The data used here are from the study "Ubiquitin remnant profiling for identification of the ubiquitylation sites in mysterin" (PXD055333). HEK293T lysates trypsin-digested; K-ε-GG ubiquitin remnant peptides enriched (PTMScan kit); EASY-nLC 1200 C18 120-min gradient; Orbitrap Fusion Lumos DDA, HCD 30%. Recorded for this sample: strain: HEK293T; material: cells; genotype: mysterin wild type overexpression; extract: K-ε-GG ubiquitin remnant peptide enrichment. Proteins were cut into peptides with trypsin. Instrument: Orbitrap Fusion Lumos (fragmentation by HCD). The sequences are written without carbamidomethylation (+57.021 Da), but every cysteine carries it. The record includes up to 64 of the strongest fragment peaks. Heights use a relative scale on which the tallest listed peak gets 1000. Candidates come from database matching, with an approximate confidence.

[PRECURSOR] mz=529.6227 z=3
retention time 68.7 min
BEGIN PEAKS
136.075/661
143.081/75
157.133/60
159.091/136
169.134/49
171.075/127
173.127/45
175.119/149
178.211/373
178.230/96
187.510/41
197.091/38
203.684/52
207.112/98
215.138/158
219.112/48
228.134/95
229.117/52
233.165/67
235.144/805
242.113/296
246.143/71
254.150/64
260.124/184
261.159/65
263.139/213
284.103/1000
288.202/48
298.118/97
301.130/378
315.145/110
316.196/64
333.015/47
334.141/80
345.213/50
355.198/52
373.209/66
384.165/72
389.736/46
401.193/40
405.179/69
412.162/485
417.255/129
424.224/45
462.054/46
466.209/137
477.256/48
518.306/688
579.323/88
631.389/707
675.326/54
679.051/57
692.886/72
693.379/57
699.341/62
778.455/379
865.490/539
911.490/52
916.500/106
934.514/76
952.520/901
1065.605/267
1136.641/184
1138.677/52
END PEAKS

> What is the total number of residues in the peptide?
A total of 13 residues.

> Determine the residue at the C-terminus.
R, arginine.

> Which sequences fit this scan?
VYSTALSSFLTK[GG]R
Chance of being right: 0.99
Close rivals: n/a

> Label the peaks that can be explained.
136.08 (immonium Y), 175.12 (y1), 215.14 (int LT), 233.17 (int FL-CO), 235.14 (a2), 242.11 (int STA-H2O), 260.12 (int STA), 261.16 (int FL), 263.14 (b2), 316.20 (y4(2+)), 373.21 (int STAL), 389.74 (y5(2+)), 417.26 (y2), 518.31 (y3), 631.39 (y4), 778.46 (y5), 865.49 (y6), 934.51 (y7-H2O), 952.52 (y7), 1065.61 (y8), 1136.64 (y9)

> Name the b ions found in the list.
b2.

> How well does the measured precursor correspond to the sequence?
The deviation from the calculated m/z of 529.6227 is -0.1 ppm.

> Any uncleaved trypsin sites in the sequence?
It has none.